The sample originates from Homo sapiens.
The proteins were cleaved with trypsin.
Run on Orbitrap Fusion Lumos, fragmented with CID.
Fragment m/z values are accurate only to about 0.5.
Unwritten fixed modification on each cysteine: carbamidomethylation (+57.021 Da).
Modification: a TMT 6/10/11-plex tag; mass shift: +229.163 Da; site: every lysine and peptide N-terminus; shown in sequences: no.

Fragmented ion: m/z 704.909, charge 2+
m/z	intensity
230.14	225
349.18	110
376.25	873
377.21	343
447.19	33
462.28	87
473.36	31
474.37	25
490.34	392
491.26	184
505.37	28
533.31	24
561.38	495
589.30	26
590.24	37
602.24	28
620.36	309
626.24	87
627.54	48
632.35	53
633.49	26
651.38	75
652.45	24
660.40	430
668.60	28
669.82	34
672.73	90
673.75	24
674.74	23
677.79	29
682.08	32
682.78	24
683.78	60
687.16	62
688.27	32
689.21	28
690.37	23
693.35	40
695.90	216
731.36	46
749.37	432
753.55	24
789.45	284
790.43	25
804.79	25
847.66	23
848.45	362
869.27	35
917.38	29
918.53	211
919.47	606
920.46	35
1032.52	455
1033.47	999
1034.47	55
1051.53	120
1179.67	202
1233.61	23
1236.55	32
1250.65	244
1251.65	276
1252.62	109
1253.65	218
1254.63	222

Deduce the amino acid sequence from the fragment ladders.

The neutral mass is 1407.803 Da for the 2+ precursor at m/z 704.909.

y ladder, read from the C-terminal end, beginning with water plus a proton (19.018):
y1 376.25: +357.23 = K(+229.16)
y2 491.26: +115.01 = D
y3 620.36: +129.10 = E
y4 749.37: +129.01 = E
y5 848.45: +99.08 = V
y6 919.47: +71.02 = A
y7 1032.52: +113.05 = L/I
What is left from the last y ion to MH+: 376.29 = F with the terminal +229.16

b ladder, read from the N-terminal end, beginning with a proton (1.007):
b2 490.34: +489.33 = a gap (could be E + M, or F + L/I, or L/I + M(+15.99), or P + Y, after taking off the terminal +229.16, in either order)
b3 561.38: +71.04 = A
b4 660.40: +99.02 = V
b5 789.45: +129.05 = E
b6 918.53: +129.08 = E
b7 1033.47: +114.94 = D
Interval from the last b ion to the full peptide (MH+ less H2O): 357.33 = K(+229.16)

So the match is FLAVEEDK, and its mass works out to 1407.802 Da. Note that the steps do not separate L from I.

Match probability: 99%
Fragment assignments: 1033.47 -> b7; 376.25 -> y1; 919.47 -> y6; 561.38 -> b3; 1032.52 -> y7; 749.37 -> y4; 660.40 -> b4; 490.34 -> b2; 848.45 -> y5; 620.36 -> y3; 789.45 -> b5; 695.90 -> precursor-H2O++; 918.53 -> b6; 491.26 -> y2; 349.18 -> a1; 462.28 -> a2; 1034.47 -> b7 isotope; 731.36 -> y4-H2O; 920.46 -> y6 isotope; 602.24 -> y3-H2O; 790.43 -> b5 isotope; 533.31 -> a3